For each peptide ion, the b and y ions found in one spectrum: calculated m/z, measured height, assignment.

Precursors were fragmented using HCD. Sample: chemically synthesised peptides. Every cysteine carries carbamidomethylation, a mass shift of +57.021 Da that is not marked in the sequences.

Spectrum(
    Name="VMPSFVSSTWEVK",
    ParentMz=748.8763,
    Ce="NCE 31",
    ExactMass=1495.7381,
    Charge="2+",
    ms2={147.113: (13, "y1"), 231.116: (18, "b2"), 246.181: (21, "y2"), 375.224: (7, "y3"), 415.201: (3, "b4"), 561.303: (14, "y4"), 562.269: (3, "b5"), 633.822: (82, "y11(2+)"), 662.351: (13, "y5"), 699.342: (6, "y12(2+)"), 748.370: (3, "b7"), 749.383: (43, "y6"), 836.415: (100, "y7"), 935.483: (57, "y8"), 1082.552: (52, "y9"), 1169.584: (58, "y10"), 1266.636: (75, "y11"), 1397.677: (1, "y12")}
)

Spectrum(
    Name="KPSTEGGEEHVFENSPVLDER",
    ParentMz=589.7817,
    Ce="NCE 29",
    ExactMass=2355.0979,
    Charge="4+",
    ms2={175.119: (16, "y1"), 226.155: (7, "b2"), 266.640: (5, "y4(2+)"), 304.162: (68, "y2"), 364.701: (72, "y6(2+)"), 408.217: (5, "y7(2+)"), 419.188: (31, "y3"), 526.736: (21, "b10(2+)"), 532.273: (100, "y4"), 543.277: (4, "b5"), 543.578: (6, "b15(3+)"), 567.269: (3, "y14(3+)"), 576.270: (34, "b11(2+)"), 586.276: (3, "y15(3+)"), 631.341: (42, "y5"), 649.804: (22, "b12(2+)"), 714.326: (58, "b13(2+)"), 728.394: (78, "y6"), 771.347: (73, "b14(2+)"), 786.363: (5, "b8"), 814.863: (76, "b15(2+)"), 863.389: (5, "b16(2+)"), 912.924: (4, "b17(2+)"), 915.405: (5, "b9"), 1052.464: (6, "b10"), 1151.533: (6, "b11")}
)

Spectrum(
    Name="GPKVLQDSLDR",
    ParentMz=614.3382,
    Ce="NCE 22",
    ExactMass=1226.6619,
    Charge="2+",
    ms2={155.081: (22, "b2"), 175.119: (34, "y1"), 283.176: (55, "b3"), 290.146: (6, "y2"), 382.245: (100, "b4"), 403.230: (5, "y3"), 490.262: (41, "y4"), 495.329: (40, "b5"), 537.301: (84, "y9(2+)"), 585.828: (16, "y10(2+)"), 623.388: (17, "b6"), 733.348: (44, "y6"), 738.414: (24, "b7"), 846.432: (97, "y7"), 938.531: (2, "b9"), 945.500: (57, "y8"), 1053.557: (20, "b10"), 1073.595: (11, "y9")}
)

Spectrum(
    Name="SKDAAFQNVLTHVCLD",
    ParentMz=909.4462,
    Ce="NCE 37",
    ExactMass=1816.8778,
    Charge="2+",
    ms2={216.134: (86, "b2"), 247.129: (23, "y2"), 331.161: (100, "b3"), 402.198: (54, "b4"), 407.159: (47, "y3"), 473.235: (53, "b5"), 506.228: (8, "y4"), 620.304: (31, "b6"), 643.287: (96, "y5"), 656.836: (23, "b12(2+)"), 706.370: (11, "b13(2+)"), 744.334: (67, "y6"), 748.362: (12, "b7"), 857.419: (50, "y7"), 961.474: (12, "b9"), 1070.530: (29, "y9"), 1074.558: (10, "b10"), 1175.605: (33, "b11"), 1312.664: (25, "b12"), 1345.657: (12, "y11")}
)

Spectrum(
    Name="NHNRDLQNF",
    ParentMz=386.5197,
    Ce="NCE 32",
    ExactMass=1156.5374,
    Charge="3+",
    ms2={166.086: (41, "y1"), 252.109: (18, "b2"), 319.144: (100, "b5(2+)"), 375.686: (37, "b6(2+)"), 439.715: (18, "b7(2+)"), 637.280: (18, "b5"), 750.364: (12, "b6"), 878.423: (8, "b7")}
)

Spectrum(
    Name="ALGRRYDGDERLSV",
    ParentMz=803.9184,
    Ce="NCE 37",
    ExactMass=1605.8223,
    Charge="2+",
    ms2={118.086: (2, "y1"), 185.128: (5, "b2"), 205.118: (6, "y2"), 398.251: (10, "b4"), 416.725: (7, "b7(2+)"), 474.303: (12, "y4"), 502.749: (17, "b9(2+)"), 554.352: (5, "b5"), 603.346: (100, "y5"), 645.321: (7, "b11(2+)"), 683.347: (4, "y11(2+)"), 717.415: (4, "b6"), 745.379: (29, "b13(2+)"), 775.394: (36, "y7"), 832.442: (20, "b7"), 889.464: (5, "b8"), 1004.491: (15, "b9"), 1053.485: (9, "y9")}
)

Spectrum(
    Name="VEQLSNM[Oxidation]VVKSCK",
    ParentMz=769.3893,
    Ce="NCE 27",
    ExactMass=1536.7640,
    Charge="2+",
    ms2={147.113: (10, "y1"), 229.118: (21, "b2"), 307.143: (21, "y2"), 357.177: (77, "b3"), 394.175: (55, "y3"), 470.261: (22, "b4"), 522.270: (58, "y4"), 534.762: (3, "y9(2+)"), 557.293: (8, "b5"), 591.305: (18, "y10(2+)"), 621.339: (25, "y5"), 655.334: (100, "y11(2+)"), 719.855: (49, "y12(2+)"), 818.371: (10, "b7"), 867.443: (15, "y7"), 917.440: (21, "b8"), 981.486: (32, "y8"), 1016.508: (21, "b9"), 1068.518: (78, "y9"), 1181.602: (32, "y10"), 1231.635: (4, "b11"), 1309.660: (15, "y11"), 1391.666: (7, "b12")}
)

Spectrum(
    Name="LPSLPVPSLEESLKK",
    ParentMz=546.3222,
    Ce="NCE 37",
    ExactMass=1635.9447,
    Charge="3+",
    ms2={147.113: (67, "y1"), 211.144: (48, "b2"), 275.208: (21, "y2"), 298.176: (78, "b3"), 411.260: (34, "b4"), 475.324: (23, "y4"), 508.313: (12, "b5"), 515.793: (63, "y9(2+)"), 604.366: (33, "y5"), 607.381: (30, "b6"), 733.409: (44, "y6"), 846.493: (25, "y7"), 933.525: (42, "y8"), 1030.578: (100, "y9"), 1226.699: (15, "y11")}
)

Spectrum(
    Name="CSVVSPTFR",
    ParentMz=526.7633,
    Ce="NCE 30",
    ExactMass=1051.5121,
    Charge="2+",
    ms2={175.119: (21, "y1"), 248.070: (31, "b2"), 347.138: (35, "b3"), 446.207: (3, "b4"), 520.288: (31, "y4"), 607.320: (83, "y5"), 706.388: (100, "y6"), 805.457: (56, "y7"), 892.489: (22, "y8")}
)

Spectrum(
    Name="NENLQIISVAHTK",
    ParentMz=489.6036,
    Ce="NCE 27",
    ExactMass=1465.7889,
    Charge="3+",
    ms2={147.113: (4, "y1"), 244.093: (16, "b2"), 248.160: (4, "y2"), 278.166: (4, "y5(2+)"), 321.682: (13, "y6(2+)"), 358.136: (9, "b3"), 378.224: (15, "y7(2+)"), 385.219: (10, "y3"), 434.766: (8, "y8(2+)"), 456.257: (17, "y4"), 471.220: (14, "b4"), 498.795: (4, "y9(2+)"), 555.325: (18, "y5"), 555.338: (18, "y10(2+)"), 599.278: (26, "b5"), 612.359: (11, "y11(2+)"), 642.357: (100, "y6"), 676.880: (4, "y12(2+)"), 712.362: (21, "b6"), 755.441: (41, "y7"), 868.525: (19, "y8"), 996.584: (8, "y9")}
)